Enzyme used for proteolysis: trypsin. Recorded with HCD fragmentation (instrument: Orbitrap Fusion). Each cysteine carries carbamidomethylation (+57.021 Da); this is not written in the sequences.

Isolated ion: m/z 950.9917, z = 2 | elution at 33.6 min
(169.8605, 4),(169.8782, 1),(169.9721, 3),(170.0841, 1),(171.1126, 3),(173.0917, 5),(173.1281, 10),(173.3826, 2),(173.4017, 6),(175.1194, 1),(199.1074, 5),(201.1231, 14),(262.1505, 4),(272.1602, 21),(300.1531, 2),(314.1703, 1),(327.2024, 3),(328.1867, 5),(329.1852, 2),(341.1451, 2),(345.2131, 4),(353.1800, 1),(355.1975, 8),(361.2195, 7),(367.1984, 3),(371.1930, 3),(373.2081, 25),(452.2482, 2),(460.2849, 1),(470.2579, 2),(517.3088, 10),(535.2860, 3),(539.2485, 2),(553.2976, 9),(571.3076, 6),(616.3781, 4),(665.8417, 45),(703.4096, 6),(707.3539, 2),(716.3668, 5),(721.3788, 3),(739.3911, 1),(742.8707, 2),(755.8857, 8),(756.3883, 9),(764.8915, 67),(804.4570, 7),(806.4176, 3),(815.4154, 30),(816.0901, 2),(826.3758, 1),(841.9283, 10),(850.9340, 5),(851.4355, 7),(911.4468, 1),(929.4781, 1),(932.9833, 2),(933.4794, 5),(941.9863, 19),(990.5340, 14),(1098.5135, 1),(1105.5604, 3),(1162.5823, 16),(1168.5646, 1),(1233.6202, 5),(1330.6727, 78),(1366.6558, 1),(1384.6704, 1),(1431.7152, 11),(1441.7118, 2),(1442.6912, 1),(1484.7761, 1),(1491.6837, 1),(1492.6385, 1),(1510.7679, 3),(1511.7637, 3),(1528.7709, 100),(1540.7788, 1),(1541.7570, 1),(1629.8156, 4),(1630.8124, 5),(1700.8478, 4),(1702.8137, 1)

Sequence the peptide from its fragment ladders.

At charge 2+, a precursor m/z of 950.9917 gives a neutral mass of 1899.969 Da.

y ladder from the C-terminus, baseline water + proton = 19.018:
y1 175.1194: +156.1016 = R
y2 262.1505: +87.0311 = S
y3 361.2195: +99.0690 = V
y4 460.2849: +99.0654 = V
y5 517.3088: +57.0239 = G
y6 616.3781: +99.0693 = V
y7 703.4096: +87.0315 = S
y8 804.4570: +101.0474 = T
y9 990.5340: +186.0770 = W
y10 1105.5604: +115.0264 = D
y11 1162.5823: +57.0219 = G
y12 1233.6202: +71.0379 = A
y13 1330.6727: +97.0525 = P
y14 1431.7152: +101.0425 = T
y15 1528.7709: +97.0557 = P
y16 1629.8156: +101.0447 = T
y17 1700.8478: +71.0322 = A
Subtract the last y ion from the whole peptide (MH+): 200.13 = a gap that may be L/I + S, or T + V (this step gives no order)

b series | from N-terminus | start H+ (1.007):
b2 201.1231: +200.1158 = a gap that may be L/I + S, or T + V (this step gives no order)
b3 272.1602: +71.0371 = A
b4 373.2081: +101.0479 = T
b5 470.2579: +97.0498 = P
b6 571.3076: +101.0497 = T
b8 739.3911: +168.0835 = a gap that may be A + P (this step gives no order)
b10 911.4468: +172.0557 = a gap that may be D + G (this step gives no order)
b 1384.6704: +473.2236 = residues left unassigned

What the steps support is [200.1158]ATPTPAGDWTSVGVVSR; they leave the rest open.

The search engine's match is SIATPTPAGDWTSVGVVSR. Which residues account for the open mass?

SI accounts for the 200.1158 gap (calc. 200.116).
The peptide's calculated mass is 1899.969 Da.

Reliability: 99%
What each peak is:
| m/z | ion |
|---|---|
| 1528.77 | y_15 |
| 1330.67 | y_13 |
| 764.89 | y_15^2 |
| 665.84 | y_13^2 |
| 815.42 | y_16^2 |
| 373.21 | b_4 |
| 272.16 | b_3 |
| 941.99 | p-18^2 |
| 1162.58 | y_11 |
| 201.12 | b_2 |
| 990.53 | y_9 |
| 1431.72 | y_14 |
| 173.13 | a_2 |
| 841.93 | y_17-18^2 |
| 517.31 | y_5 |
| 756.39 | y_15-18^2 iso1 |
| 553.30 | b_6-18 |
| 355.20 | b_4-18 |
| 755.89 | y_15-18^2 |
| 851.44 | y_17^2 iso1 |
| 804.46 | y_8 |
| 361.22 | y_3 |
| 703.41 | y_7 |
| 571.31 | b_6 |
| 1233.62 | y_12 |
| 850.93 | y_17^2 |
| 173.09 | internal-AT |
| 199.11 | internal-TP |
| 716.37 | y_14^2 |
| 1630.81 | y_16 iso1 |
| 1700.85 | y_17 |
| 262.15 | y_2 |
| 1629.82 | y_16 |
| 616.38 | y_6 |
| 345.21 | a_4 |
| 1511.76 | y_15-18 iso1 |
| 1105.56 | y_10 |
| 1510.77 | y_15-18 |
| 367.20 | internal-PTPA |
| 806.42 | y_16-18^2 |
| 171.11 | internal-TP-28 |
| 371.19 | internal-ATPT |
| 707.35 | y_14-18^2 |
| 452.25 | b_5-18 |
| 470.26 | b_5 |
| 341.15 | internal-PAGD |
| 539.25 | internal-PTPAGD |
| 300.15 | internal-TPT |
| 1366.66 | b_14-18 |
| 1384.67 | b_14 |
| 911.45 | b_10 |
| 739.39 | b_8 |
| 175.12 | y_1 |
| 460.28 | y_4 |